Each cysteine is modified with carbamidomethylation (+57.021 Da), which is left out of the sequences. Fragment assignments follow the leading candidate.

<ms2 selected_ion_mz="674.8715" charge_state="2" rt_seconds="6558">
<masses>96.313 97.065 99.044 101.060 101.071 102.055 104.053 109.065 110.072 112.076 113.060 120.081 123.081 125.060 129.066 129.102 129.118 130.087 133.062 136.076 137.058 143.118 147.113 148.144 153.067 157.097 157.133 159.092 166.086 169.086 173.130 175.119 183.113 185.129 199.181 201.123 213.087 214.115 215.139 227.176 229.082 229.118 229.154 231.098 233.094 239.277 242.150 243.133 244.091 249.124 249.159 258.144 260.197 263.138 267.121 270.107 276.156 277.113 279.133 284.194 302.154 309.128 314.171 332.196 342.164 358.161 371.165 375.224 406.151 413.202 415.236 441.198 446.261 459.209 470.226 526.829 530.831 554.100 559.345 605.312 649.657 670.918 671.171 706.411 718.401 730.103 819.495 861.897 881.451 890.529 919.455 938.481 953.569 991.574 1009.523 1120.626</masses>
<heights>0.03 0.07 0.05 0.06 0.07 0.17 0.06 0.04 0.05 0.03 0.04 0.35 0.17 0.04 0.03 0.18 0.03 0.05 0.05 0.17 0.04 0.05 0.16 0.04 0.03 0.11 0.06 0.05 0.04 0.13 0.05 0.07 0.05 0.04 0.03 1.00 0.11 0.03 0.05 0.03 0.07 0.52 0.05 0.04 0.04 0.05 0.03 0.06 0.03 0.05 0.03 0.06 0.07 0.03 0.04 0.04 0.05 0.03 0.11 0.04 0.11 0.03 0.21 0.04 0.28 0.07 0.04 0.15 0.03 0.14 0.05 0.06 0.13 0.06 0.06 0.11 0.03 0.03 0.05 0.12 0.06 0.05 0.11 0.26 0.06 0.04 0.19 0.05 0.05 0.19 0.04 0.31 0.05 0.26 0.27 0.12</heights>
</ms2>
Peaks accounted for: 147.113 y1; 276.156 y2; 375.224 y3; 446.261 y4; 559.345 y5; 706.411 y6; 819.495 y7; 890.529 y8; 991.574 y9; 1120.626 y10; 229.118 b2; 358.161 b3; 459.209 b4; 129.102 y1-H2O; 130.087 y1-NH3; 258.144 y2-H2O; 441.198 b4-H2O; 201.123 a2; 157.133 AL-CO internal; 185.129 AL internal; 213.087 ET-H2O internal; 215.139 LE-CO internal; 231.098 ET internal; 243.133 LE internal; 332.196 ALF internal; 102.055 E immonium; 120.081 F immonium
Peptide matches:
1. DLETALFLAVEK: secure
PTMs: none
Calculated mass: 1347.7286 Da
Precursor mass error: -0.1 ppm
Intensity explained: 48%
Cleavages seen: 10 of 11
From protein: Ankyrin repeat protein 1 (GL50803_0033660, A8BBW8)
Location: 155-166
Taxon: Giardia intestinalis
Observed mass: 1347.728 Da

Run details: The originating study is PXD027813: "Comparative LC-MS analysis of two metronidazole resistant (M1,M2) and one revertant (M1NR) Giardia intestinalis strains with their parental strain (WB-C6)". In terms of species, the sample is from Giardia lamblia ATCC 50803. Sample conditions: material: trophozoite cells; medium: TYI-S-33; strain: WB-C6; genotype: parental, metronidazole sensitive. Proteins were cut into peptides with trypsin. Fragmentation was carried out by HCD, with Q Exactive Plus as the instrument.